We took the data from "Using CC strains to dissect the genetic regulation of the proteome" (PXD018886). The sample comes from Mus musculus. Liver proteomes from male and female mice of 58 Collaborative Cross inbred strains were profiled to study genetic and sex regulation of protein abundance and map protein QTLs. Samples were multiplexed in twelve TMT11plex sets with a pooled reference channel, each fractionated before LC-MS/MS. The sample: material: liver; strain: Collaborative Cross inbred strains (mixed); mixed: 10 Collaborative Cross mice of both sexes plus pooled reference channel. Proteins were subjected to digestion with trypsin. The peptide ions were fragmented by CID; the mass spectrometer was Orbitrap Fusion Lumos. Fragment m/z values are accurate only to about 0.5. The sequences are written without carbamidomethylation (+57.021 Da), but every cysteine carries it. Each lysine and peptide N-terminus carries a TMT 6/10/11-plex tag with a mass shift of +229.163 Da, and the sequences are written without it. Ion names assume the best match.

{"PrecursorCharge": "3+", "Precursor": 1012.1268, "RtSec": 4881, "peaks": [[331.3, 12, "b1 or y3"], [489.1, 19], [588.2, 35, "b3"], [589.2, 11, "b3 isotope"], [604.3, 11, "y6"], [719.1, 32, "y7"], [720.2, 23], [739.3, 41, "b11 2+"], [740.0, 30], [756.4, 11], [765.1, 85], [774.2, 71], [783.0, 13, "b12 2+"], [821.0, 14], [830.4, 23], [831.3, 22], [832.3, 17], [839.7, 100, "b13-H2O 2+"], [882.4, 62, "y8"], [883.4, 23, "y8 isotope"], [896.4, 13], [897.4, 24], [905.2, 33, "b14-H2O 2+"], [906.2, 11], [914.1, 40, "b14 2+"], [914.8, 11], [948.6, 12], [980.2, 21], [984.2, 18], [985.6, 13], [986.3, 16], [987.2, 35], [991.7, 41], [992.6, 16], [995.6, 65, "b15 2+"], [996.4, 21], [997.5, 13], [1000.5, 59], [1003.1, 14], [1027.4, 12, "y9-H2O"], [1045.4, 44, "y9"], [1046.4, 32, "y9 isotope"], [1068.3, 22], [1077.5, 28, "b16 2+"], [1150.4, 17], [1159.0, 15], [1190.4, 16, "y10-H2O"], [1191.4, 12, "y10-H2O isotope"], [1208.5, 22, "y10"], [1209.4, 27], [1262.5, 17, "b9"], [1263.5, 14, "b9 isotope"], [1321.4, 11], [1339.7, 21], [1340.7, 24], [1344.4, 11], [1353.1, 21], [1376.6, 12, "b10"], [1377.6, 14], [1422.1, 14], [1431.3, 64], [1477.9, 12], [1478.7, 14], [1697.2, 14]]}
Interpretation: TEQPFSTELNTSMMYYYDDGTGVR
Confidence: 99%
Other contenders: nothing close
Chemical formula: C129[13C]4H197N30[15N]O46S2; Theoretical neutral mass: 3033.3575 Da; Precursor mass error: +0.4 ppm; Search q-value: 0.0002; Source protein: La ribonucleoprotein 1B (Larp1b, F6U5V1); Taxon: Mus musculus; Stretches of unproven order: T1-Q3, P4-L9, D19-R24